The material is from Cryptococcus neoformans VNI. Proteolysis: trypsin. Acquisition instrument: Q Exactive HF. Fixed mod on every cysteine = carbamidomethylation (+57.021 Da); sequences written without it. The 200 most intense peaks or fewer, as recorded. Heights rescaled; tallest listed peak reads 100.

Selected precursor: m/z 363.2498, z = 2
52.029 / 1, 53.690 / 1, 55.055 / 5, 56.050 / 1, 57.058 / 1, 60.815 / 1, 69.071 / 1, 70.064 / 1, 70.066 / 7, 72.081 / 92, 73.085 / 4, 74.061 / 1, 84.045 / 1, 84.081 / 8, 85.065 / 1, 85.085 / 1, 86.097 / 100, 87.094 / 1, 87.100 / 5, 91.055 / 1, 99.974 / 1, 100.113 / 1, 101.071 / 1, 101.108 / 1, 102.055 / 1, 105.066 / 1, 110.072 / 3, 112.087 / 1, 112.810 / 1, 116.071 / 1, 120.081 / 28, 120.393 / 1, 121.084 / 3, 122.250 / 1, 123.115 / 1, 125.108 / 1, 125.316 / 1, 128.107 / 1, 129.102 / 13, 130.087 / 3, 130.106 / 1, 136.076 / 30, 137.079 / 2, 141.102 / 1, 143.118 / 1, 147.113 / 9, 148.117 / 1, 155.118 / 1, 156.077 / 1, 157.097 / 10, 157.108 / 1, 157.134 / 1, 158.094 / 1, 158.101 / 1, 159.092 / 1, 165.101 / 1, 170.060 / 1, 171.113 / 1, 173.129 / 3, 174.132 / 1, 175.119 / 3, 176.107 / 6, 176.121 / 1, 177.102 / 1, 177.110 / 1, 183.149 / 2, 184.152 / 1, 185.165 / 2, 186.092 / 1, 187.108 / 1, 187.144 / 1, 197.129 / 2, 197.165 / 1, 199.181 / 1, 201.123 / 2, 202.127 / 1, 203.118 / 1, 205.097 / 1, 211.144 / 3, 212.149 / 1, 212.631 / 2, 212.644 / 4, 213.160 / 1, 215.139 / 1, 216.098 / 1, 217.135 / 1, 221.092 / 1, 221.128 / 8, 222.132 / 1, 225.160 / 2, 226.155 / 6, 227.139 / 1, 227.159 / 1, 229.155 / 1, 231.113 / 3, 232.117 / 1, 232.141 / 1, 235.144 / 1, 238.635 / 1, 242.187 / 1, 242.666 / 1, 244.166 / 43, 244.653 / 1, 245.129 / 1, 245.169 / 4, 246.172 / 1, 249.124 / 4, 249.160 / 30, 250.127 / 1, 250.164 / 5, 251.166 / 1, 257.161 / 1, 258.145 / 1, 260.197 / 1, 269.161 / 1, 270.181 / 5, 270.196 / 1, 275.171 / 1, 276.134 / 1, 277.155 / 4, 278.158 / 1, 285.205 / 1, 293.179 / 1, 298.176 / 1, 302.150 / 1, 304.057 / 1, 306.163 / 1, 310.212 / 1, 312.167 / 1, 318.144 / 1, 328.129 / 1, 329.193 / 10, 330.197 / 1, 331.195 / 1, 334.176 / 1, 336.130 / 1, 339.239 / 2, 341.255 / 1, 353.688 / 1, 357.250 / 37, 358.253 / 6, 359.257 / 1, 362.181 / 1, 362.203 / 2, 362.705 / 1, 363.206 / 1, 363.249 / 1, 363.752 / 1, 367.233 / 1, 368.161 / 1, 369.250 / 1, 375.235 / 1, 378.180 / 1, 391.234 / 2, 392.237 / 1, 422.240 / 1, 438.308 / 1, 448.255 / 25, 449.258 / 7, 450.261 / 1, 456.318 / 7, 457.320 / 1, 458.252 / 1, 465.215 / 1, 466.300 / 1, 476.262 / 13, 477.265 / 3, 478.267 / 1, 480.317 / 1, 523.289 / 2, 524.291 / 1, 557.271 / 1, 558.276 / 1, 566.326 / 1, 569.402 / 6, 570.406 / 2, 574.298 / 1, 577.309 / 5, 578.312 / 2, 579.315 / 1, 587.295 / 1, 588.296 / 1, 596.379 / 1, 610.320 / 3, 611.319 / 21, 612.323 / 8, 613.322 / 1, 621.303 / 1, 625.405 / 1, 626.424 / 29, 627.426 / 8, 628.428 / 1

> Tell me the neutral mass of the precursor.
M = (m/z − 1.00728) × 2 = 724.485 Da.

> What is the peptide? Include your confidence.
  VGLVPLK: 99%

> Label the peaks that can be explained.
147.113,y1
260.197,y2
357.250,y3
456.318,y4
569.402,y5
285.205,y5++
626.424,y6
157.097,b2
270.181,b3
369.250,b4
466.300,b5
130.087,y1-NH3
339.239,y3-H2O
438.308,y4-H2O
129.102,a2
242.187,a3
341.255,a4
363.249,precursor++
143.118,int GL-CO
171.113,int GL
183.149,int PL-CO
185.165,int LV-CO
197.129,int VP
211.144,int PL
213.160,int LV
310.212,int LVP
367.233,int GLVP
70.066,imm P
72.081,imm V
84.081,imm K-NH3
86.097,imm L/I
101.108,imm K
73.085,imm V isotope
85.085,imm K-NH3 isotope
87.100,imm L/I isotope
130.106,a2 isotope
148.117,y1 isotope
184.152,int PL-CO isotope
212.149,int PL isotope
358.253,y3 isotope
359.257,y3 2nd isotope
363.752,precursor++ isotope
457.320,y4 isotope
570.406,y5 isotope
627.426,y6 isotope
628.428,y6 2nd isotope

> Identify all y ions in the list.
y1, y2, y3, y4, y5 and y6.

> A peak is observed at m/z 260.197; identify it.
The ion y2 accounts for m/z 260.197: the last 2 residues (LK), charge 1+.

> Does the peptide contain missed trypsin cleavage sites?
Zero.

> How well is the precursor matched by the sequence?
Calculated m/z 363.2496 implies an error of +0.5 ppm.